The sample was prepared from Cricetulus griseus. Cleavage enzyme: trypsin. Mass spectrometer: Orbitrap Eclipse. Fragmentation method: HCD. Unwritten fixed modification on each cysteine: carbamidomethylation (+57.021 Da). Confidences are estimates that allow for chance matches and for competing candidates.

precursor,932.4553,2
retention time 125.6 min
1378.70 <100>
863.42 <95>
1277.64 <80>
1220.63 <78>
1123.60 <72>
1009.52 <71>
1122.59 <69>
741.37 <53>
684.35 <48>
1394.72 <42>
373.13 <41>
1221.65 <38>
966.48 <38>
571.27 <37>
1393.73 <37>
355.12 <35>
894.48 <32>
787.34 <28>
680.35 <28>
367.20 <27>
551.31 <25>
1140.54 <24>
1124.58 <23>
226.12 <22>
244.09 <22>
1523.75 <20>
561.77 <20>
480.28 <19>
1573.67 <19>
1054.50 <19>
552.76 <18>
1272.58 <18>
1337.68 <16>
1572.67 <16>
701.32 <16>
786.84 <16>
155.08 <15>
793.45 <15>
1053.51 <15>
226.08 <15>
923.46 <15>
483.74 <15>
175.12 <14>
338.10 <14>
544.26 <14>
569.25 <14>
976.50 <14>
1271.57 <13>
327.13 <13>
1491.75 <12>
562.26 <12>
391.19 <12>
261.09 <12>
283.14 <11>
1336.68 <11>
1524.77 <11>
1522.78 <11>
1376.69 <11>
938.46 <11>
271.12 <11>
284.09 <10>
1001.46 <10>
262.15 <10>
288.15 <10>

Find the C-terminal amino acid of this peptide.
Arginine, symbol R.

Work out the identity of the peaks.
y1 +R 175.12 | y2 +S 262.15 | y3 +E 391.19 | y7 863.42 | y8 +L 976.50 | y10 +PF 1220.63 | y11 +G 1277.64 | y12 +T 1378.70 | b2 +EN 244.09 | b3 +E 373.13 | b2-H2O 226.08 | b3-H2O 355.12 | b5-H2O 569.25 | parent-H2O++ 923.46

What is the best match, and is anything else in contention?
ENEITGPFLPFLDESR
Conf.: 99%
Close rivals: -
Likely interfering peptide: MRGPELGPQSSMEGDVLDTLEALGYK/3 at m/z 931.78, with b2 288.15 | y3 367.20 | y4 480.28 | y5 551.31 | b5 571.27 | y6 680.35 | b6 684.35 | b7 741.37 | y7 793.45 | y8 894.48 | b9 966.48 | y9 1009.52 | b10 1053.51 | y10 1122.59 | b11 1140.54 | b12 1271.57 | b15 1572.67